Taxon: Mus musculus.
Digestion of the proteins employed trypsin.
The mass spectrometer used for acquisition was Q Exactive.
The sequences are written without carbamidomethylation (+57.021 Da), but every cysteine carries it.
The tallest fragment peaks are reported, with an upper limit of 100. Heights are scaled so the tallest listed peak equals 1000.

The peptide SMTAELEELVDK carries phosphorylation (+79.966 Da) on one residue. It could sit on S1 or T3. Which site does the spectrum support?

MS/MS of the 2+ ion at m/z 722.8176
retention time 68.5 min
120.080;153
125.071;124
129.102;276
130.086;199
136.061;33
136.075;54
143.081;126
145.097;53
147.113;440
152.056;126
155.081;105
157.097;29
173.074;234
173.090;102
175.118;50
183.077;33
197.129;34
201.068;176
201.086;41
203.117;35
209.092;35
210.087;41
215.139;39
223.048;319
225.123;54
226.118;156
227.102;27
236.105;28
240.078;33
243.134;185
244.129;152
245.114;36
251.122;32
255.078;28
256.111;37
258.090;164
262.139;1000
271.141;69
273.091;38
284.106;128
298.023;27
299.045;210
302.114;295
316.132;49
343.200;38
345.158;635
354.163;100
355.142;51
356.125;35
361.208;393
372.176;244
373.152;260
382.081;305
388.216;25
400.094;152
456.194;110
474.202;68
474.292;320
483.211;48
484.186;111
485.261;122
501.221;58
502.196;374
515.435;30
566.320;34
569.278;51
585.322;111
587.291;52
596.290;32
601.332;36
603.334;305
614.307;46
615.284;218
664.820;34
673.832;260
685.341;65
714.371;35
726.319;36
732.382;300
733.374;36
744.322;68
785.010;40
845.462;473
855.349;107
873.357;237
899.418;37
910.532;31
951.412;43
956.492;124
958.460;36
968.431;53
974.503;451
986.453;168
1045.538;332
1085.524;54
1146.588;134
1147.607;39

Evidence: b2 at 299.045 and y10 at 1146.588. Fits S1. Does not fit T3. The modification is assigned to S1: S(ph)MTAELEELVDK.

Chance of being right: 0.99
Fragment annotation: 129.102 = y1-H2O; 130.086 = y1-NH3; 145.097 = TA-CO internal; 147.113 = y1; 155.081 = TA-H2O internal; 173.090 = TA internal; 183.077 = AE-H2O internal; 201.068 = b2-H3PO4; 201.086 = AE internal; 215.139 = EL-CO internal; 225.123 = EL-H2O internal; 243.134 = EL internal; 244.129 = y2-H2O; 245.114 = y2-NH3; 262.139 = y2; 299.045 = b2; 302.114 = b3-H3PO4; 343.200 = y3-H2O; 354.163 = ELE-H2O internal; 361.208 = y3; 372.176 = ELE internal; 373.152 = b4-H3PO4; 382.081 = b3-H2O; 400.094 = b3; 474.292 = y4; 485.261 = LEEL internal; 501.221 = ELEE internal; 502.196 = b5-H3PO4; 585.322 = y5-H2O; 603.334 = y5; 615.284 = b6-H3PO4; 673.832 = precursor-H3PO4 2+; 714.371 = y6-H2O; 732.382 = y6; 744.322 = b7-H3PO4; 845.462 = y7; 873.357 = b8-H3PO4; 956.492 = y8-H2O; 974.503 = y8; 986.453 = b9-H3PO4; 1045.538 = y9; 1085.524 = b10-H3PO4; 1146.588 = y10